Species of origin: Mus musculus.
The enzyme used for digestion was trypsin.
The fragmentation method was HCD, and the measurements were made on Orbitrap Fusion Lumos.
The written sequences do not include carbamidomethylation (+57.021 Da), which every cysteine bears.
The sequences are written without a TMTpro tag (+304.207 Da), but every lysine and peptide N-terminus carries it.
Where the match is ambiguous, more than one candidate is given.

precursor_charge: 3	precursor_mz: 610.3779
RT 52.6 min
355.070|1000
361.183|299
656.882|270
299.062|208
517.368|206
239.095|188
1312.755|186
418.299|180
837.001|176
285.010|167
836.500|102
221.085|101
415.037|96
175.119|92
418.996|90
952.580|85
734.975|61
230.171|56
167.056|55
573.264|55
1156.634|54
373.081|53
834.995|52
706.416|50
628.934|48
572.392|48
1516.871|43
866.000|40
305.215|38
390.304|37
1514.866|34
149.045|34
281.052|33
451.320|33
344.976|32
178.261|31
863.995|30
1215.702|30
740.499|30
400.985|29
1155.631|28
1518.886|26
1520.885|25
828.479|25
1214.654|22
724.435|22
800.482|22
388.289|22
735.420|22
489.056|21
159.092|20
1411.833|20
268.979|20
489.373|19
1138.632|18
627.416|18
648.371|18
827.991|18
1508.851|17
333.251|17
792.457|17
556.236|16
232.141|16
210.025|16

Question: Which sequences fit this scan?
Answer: {"LVPPKIPDGER": "secure"}

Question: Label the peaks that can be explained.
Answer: y1 (175.119) | intact tag (305.215) | y3 (361.183) | a1 (390.304) | b1 (418.299) | a2 (489.373) | b2 (517.368) | y5-NH3 (556.236) | b5^2+ (572.392) | y5 (573.264) | int. PPK (627.416) | b6^2+ (628.934) | y9-NH3^2+ (648.371) | y9^2+ (656.882) | y10^2+ (706.416) | b8^2+ (734.975) | int. PPKI (740.499) | int. PPKIPD (952.580) | y8 (1215.702) | y9 (1312.755) | y10 (1411.833)

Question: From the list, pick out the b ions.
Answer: b1, b2, b5, b6 and b8.